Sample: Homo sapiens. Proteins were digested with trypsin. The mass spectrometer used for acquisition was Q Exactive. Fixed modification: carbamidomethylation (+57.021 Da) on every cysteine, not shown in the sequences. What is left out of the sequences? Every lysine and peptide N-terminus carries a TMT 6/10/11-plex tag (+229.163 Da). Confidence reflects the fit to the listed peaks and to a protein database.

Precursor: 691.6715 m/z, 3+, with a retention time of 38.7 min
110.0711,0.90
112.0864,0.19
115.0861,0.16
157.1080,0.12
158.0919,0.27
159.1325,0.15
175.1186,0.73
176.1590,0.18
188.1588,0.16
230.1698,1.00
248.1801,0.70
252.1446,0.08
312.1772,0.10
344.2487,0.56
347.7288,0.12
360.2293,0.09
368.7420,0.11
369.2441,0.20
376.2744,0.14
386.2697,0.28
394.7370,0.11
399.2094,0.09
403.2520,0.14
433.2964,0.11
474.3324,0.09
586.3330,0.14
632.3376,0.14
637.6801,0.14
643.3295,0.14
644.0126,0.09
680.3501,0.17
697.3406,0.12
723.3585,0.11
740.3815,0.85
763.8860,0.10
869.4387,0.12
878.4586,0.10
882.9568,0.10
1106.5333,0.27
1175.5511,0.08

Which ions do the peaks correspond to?
175.1186 y1+
312.1772 y2+
399.2094 y3+
643.3295 y5+
740.3815 y6+
386.2697 b1+
368.7420 b4++
157.1080 y1-H2O+
158.0919 y1-NH3+
723.3585 y6-NH3+
1106.5333 y10-CH4SO+
360.2293 b4-NH3++
403.2520 b5-H3PO4++
110.0711 H immonium
112.0864 R-NH3 immonium
230.1698 cleaved tag

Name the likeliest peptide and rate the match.
RPPRS[+79.9663]PGM[+15.9949]EPPFSHR - very high, 99%

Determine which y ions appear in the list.
y1, y2, y3, y5 and y6.

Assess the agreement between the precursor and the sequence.
The theoretical value, m/z 691.6732, yields a relative error of -2.5 ppm.

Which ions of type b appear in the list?
b1 and b4.

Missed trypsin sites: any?
Uncut after R4; total 1.